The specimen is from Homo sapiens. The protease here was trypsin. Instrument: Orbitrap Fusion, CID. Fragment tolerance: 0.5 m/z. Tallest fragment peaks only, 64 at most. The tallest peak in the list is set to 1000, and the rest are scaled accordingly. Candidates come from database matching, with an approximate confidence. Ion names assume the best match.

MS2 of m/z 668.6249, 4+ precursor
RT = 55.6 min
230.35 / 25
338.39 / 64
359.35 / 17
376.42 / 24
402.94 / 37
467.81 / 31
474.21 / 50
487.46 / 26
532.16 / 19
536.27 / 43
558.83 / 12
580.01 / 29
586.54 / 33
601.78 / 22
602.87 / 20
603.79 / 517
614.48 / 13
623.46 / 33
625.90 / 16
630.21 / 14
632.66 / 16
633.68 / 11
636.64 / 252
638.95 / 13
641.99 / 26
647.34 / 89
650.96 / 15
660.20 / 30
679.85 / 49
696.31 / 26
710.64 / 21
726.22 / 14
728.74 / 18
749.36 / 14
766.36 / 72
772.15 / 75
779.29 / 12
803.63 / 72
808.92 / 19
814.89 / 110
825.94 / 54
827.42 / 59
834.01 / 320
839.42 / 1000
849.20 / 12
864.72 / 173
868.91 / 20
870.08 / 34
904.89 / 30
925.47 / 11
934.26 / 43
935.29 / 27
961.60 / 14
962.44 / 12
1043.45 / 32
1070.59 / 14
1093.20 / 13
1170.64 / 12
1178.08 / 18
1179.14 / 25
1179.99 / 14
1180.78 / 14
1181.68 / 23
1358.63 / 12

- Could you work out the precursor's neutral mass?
  Multiplying (m/z − 1.00728) by 4 gives a neutral mass of 2670.470 Da.

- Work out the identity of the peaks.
  376.42 is y1 +K(tmt); 402.94 is y3 2+ +AK(tmt); 710.64 is y6 2+ +K(tmt)EE; 803.63 is y8 2+ +GE; 536.27 is y8 3+; 868.91 is y9 2+ +M; 603.79 is y10 3+ +A; 641.99 is y11 3+ +D; 1043.45 is y12 2+ +Y; 696.31 is y12 3+; 487.46 is b2 +(tmt)-EQ; 586.54 is b3 +V; 864.72 is b5 +YD; 870.08 is b11 2+

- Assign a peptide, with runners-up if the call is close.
  - (tmt)-EQVYDAMGEK(tmt)EEAK(tmt)K(tmt)	almost certain

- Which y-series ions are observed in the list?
  y1, y3, y6, y8, y9, y10, y11 and y12.

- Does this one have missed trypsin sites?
  2 missed: after K10 and K14.